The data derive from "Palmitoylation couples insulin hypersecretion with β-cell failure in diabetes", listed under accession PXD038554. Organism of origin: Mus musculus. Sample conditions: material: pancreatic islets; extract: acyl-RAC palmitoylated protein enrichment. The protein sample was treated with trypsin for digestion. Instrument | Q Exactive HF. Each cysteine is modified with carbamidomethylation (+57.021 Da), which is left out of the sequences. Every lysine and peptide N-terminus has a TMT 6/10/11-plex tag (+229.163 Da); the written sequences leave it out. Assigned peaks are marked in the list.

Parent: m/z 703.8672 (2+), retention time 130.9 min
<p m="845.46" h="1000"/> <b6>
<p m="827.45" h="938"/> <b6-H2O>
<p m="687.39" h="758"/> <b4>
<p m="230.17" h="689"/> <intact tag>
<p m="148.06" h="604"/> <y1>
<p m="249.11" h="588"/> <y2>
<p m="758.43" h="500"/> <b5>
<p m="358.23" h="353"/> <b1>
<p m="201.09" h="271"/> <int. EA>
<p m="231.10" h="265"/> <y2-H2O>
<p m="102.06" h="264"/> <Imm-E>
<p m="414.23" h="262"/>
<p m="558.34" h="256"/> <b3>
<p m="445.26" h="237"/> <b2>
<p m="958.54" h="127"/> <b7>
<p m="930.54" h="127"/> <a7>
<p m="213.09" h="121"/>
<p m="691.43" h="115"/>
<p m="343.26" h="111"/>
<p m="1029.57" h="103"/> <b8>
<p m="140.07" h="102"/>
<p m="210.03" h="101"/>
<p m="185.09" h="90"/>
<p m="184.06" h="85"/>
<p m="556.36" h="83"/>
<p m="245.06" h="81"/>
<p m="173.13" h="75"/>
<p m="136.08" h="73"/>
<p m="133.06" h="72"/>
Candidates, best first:
- QSLEASLAETE | confident
PTMs: only the fixed ones; Theoretical neutral mass: 1405.7139 Da; Precursor error: +4.2 ppm; Cleavages seen: 10 of 10; Neutral mass: 1405.720 Da; Termini: one end was not made by the enzyme; Residues the ladder does not order: none